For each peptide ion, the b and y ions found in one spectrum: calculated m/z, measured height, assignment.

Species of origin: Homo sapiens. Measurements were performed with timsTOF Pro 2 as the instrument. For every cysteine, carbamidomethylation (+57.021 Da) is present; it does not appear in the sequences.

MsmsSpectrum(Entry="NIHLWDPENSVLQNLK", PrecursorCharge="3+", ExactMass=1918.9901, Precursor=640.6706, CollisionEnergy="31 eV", mass=[365.193,374.240,478.277,503.243,615.382,664.357,714.451,779.383,801.483,915.526,1005.479,1044.568,1119.522], intensity=[22,51,34,100,66,46,20,33,36,19,67,34,36], ion=["b3+","y3+","b4+","b8++","y5+","b5+","y6+","b6+","y7+","y8+","b8+","y9+","b9+"])

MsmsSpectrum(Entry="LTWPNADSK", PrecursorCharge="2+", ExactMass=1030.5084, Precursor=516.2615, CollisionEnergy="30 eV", mass=[234.145,349.172,420.209,498.271,534.252,631.305,683.351,798.378,918.432], intensity=[100,87,43,22,63,76,39,51,31], ion=["y2+","y3+","y4+","b4+","y5+","y6+","b6+","b7+","y8+"])

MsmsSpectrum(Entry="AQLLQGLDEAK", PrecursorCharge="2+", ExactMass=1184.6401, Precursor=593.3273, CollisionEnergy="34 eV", mass=[200.103,313.187,462.219,575.304,632.325,760.384,873.468,986.552], intensity=[29,100,44,25,37,29,66,45], ion=["b2+","b3+","y4+","y5+","y6+","y7+","y8+","y9+"])

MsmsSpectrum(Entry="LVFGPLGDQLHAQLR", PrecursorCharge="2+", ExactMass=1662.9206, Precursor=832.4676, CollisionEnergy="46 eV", mass=[288.203,416.262,417.250,487.299,514.302,624.358,737.442,865.500,980.527,1037.549,1150.633,1247.686,1248.674,1304.707,1451.775], intensity=[53,70,34,69,92,71,50,40,65,100,64,60,53,78,58], ion=["y2+","y3+","b4+","y4+","b5+","y5+","y6+","y7+","y8+","y9+","y10+","y11+","b12+","y12+","y13+"])

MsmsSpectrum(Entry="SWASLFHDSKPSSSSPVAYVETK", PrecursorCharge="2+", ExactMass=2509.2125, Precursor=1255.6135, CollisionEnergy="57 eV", mass=[377.203,432.188,829.399,1031.458,1159.553,1256.606], intensity=[89,100,43,39,7,85], ion=["y3+","b4+","b7+","b9+","b10+","b11+"])

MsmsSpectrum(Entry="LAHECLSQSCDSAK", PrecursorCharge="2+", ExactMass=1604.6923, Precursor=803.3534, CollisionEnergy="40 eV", mass=[305.182,322.187,420.209,451.230,580.240,611.261,667.272,724.345,795.330,811.377,882.362,939.435,995.446,1026.467,1155.477,1186.498,1284.520,1301.525,1421.578,1459.594], intensity=[36,68,35,30,78,26,100,93,40,72,53,40,30,32,24,37,27,46,33,18], ion=["y3+","b3+","y4+","b4+","y5+","b5+","y6+","b6+","y7+","b7+","y8+","b8+","y9+","b9+","y10+","b10+","y11+","b11+","y12+","b13+"])

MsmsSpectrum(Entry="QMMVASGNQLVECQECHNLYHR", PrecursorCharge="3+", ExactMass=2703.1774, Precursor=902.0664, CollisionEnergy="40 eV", mass=[260.106,312.178,391.147,475.241,490.215,561.252,702.368,773.320,819.349,839.427,879.396,999.458,1000.447,1028.957,1072.474,1107.992,1128.500,1157.526,1223.047,1256.559,1416.590], intensity=[6,65,38,46,55,60,68,100,44,59,64,48,45,86,68,81,33,61,60,31,13], ion=["b2+","y2+","b3+","y3+","b4+","b5+","y5+","y11++","b8+","y6+","y13++","y7+","y15++","y16++","y17++","y18++","y8+","y19++","y20++","y9+","y10+"])

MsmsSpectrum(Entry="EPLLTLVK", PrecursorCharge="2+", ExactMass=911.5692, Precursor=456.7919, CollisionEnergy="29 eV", mass=[246.181,359.265,460.313,573.397,686.481,783.534], intensity=[50,100,78,43,97,56], ion=["y2+","y3+","y4+","y5+","y6+","y7+"])